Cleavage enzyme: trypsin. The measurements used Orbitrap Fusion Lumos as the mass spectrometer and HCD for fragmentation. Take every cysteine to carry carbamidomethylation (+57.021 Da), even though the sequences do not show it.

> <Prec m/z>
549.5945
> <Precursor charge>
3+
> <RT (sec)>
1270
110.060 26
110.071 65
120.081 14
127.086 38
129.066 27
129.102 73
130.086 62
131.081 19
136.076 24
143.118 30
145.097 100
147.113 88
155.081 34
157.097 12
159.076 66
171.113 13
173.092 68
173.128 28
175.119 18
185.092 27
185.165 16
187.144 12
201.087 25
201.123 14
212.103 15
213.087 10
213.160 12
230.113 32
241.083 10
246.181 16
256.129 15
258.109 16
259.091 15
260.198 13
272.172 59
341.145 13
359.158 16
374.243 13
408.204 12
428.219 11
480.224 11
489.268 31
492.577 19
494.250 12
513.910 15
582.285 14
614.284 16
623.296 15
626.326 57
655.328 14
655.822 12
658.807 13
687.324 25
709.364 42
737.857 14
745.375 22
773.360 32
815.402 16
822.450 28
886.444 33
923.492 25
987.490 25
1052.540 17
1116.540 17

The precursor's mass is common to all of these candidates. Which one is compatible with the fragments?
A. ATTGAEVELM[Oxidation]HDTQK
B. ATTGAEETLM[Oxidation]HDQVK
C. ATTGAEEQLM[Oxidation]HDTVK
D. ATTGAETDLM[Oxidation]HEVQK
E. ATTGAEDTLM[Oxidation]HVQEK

B, peptide ATTGAEETLM[Oxidation]HDQVK. How many b and y ions does each candidate match? 7 for A, 14 for B, 10 for C, 8 for D and 7 for E.

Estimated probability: 0.99
Assignments:
147.113: y1
246.181: y2
374.243: y3
489.268: y4
626.326: y5
773.360: y6
886.444: y7
987.490: y8
494.250: y8^2
1116.540: y9
623.296: y10^2
658.807: y11^2
687.324: y12^2
173.092: b2
129.102: y1-18
130.086: y1-17
709.364: y6-64
822.450: y7-64
923.492: y8-64
1052.540: y9-64
614.284: y10-18^2
155.081: b2-18
256.129: b3-18
145.097: a2
129.066: int(GA)
131.081: int(TG-28)
159.076: int(TG)
201.087: int(AE)
212.103: int(TGA-18)
230.113: int(TGA)
241.083: int(EE-18)
258.109: int(GAE)
259.091: int(EE)
359.158: int(TGAE)
480.224: int(HDQV)
110.071: immonium H